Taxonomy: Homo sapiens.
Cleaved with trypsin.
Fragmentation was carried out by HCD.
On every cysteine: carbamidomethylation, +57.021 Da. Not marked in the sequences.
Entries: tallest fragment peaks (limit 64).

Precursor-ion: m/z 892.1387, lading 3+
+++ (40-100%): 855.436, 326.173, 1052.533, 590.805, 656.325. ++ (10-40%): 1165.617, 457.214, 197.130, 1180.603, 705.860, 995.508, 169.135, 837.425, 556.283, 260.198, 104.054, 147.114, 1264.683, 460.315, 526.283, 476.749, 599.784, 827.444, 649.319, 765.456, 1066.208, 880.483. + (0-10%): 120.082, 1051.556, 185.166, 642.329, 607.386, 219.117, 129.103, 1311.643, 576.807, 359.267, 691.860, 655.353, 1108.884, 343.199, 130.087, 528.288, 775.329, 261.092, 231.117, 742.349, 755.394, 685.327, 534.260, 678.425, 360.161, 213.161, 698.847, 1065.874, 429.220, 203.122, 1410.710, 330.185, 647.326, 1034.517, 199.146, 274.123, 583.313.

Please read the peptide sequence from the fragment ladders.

The precursor's neutral mass is 2673.394 Da, given m/z 892.1387 and charge 3+.

Stepping through the y ions from the C-terminus, beginning from water plus a proton (19.018):
y1 147.114: +128.096 = K
y2 260.198: +113.084 = L/I
y3 359.267: +99.069 = V
y4 460.315: +101.048 = T
y5 607.386: +147.071 = F
y6 678.425: +71.039 = A
y7 765.456: +87.031 = S
y8 880.483: +115.027 = D
y9 995.508: +115.025 = D
y10 1052.533: +57.025 = G
y11 1165.617: +113.084 = L/I
y12 1264.683: +99.066 = V
MH+ exceeds the last y ion by 1409.72, corresponding to an unresolved gap

From a start of one proton (1.007), the b ions read from the N-terminal end:
b? 556.283: +555.276 = an unresolved gap
b? 685.327: +129.044 = E
b? 742.349: +57.022 = G
b? 855.436: +113.087 = L/I
b? 1051.556: +196.120 = possibly P + V (order not shown)
b? 1180.603: +129.047 = E
b? 1311.643: +131.040 = M
b? 1410.710: +99.067 = V

Sequence with mass gaps: <gap 555.276>EGL<gap 196.120>EMVVLGDDSAFTVLK. L stands for leucine or isoleucine, which have the same mass.

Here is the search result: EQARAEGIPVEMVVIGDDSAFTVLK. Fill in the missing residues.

555.276: EQARA, 555.277 by calculation
196.120: PV, 196.121 by calculation
Peptide mass: 2673.368 Da (calculated).

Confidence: firm
Assigned peaks: 104.054 is imm(M); 120.082 is imm(F); 129.103 is y1-18; 130.087 is y1-17; 147.114 is y1; 169.135 is int PV-28; 185.166 is int VI-28; 197.130 is int PV; 199.146 is int VV; 203.122 is int MV-28; 213.161 is int VI; 231.117 is int MV; 260.198 is y2; 261.092 is int EM; 326.173 is int PVE; 330.185 is int MVV; 359.267 is y3; 360.161 is int VEM; 457.214 is int PVEM; 460.315 is y4; 476.749 is b9^2; 526.283 is b10^2; 528.288 is a5; 556.283 is b5; 583.313 is y11^2; 590.805 is b11^2; 607.386 is y5; 647.326 is b12-18^2; 655.353 is int PVEMVV; 656.325 is b12^2; 678.425 is y6; 685.327 is b6; 705.860 is b13^2; 742.349 is b7; 755.394 is b14^2; 765.456 is y7; 827.444 is a8; 837.425 is b8-18; 855.436 is b8; 880.483 is y8; 995.508 is y9; 1034.517 is b20^2; 1051.556 is b10; 1052.533 is y10; 1165.617 is y11; 1180.603 is b11; 1264.683 is y12; 1311.643 is b12; 1410.710 is b13